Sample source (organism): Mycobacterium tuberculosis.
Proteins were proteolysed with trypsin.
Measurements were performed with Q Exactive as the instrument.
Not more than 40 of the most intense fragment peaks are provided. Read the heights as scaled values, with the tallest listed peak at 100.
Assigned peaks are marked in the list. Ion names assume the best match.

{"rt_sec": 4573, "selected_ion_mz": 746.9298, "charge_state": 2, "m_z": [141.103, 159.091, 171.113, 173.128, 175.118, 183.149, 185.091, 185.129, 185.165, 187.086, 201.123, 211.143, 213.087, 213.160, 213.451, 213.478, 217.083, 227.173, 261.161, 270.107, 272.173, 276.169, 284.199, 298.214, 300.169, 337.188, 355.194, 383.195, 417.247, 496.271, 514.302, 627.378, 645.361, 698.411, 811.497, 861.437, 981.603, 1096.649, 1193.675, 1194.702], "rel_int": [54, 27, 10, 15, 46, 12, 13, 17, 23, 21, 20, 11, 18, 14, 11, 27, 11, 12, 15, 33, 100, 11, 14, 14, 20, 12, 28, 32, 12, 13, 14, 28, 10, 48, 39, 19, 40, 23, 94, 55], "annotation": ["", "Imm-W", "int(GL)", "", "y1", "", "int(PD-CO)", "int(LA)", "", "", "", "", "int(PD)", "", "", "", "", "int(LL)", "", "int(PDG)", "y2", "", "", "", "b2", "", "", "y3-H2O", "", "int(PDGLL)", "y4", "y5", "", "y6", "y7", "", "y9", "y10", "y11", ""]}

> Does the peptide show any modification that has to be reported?
No reportable modification.

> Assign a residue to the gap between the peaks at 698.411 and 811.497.
The gap equals 113.086 and corresponds to leucine or isoleucine (L/I), which has a residue mass of 113.084.

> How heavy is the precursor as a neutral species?
1491.845 Da [(m/z − 1.00728) × 2].

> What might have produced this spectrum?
{"LWPDGLLALLEPR": "almost certain"}

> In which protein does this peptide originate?
DeoR family transcriptional regulator (CAB90_03439, A0A2I7WBX8), residues 130 to 142 (shared; other genes: 4).

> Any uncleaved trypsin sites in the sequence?
Zero missed sites.